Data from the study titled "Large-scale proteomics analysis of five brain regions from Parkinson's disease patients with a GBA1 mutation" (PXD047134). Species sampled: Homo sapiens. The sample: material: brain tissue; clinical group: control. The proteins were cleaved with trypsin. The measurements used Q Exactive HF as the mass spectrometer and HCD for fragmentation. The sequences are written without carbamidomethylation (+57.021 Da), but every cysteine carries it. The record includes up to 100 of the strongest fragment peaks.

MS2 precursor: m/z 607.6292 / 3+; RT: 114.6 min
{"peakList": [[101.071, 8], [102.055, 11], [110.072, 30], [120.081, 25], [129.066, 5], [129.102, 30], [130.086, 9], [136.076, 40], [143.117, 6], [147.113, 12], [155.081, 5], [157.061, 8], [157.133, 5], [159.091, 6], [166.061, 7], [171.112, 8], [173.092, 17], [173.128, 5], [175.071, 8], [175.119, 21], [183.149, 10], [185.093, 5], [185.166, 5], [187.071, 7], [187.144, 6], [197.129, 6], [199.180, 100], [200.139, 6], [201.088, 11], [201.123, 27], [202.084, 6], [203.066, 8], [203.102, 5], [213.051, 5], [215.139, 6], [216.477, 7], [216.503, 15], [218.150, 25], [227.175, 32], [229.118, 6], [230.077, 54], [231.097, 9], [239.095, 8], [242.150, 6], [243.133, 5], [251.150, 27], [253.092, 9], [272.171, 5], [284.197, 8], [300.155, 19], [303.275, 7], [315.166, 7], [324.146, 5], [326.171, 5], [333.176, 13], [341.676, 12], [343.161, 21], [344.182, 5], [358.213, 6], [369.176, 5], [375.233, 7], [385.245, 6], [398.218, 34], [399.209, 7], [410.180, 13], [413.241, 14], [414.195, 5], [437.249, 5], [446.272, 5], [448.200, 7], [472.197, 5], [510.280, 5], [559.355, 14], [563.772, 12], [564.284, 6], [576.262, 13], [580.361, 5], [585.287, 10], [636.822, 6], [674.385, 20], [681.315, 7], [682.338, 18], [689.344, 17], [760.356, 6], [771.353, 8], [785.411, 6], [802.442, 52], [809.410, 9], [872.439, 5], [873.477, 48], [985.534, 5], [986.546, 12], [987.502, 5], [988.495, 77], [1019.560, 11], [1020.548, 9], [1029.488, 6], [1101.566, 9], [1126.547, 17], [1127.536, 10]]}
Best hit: AEYWHDPIKEDVYR (long shot, 30%)
Precursor neutral mass: 1819.866 Da
Fragment annotation: imm E 102.055, imm H 110.072, imm Y 136.076, imm W 159.091, a2 173.092, y1 175.119, b2 201.088, y3 437.249, y8++ 510.280, y5 681.315, y6 809.410, y8 1019.560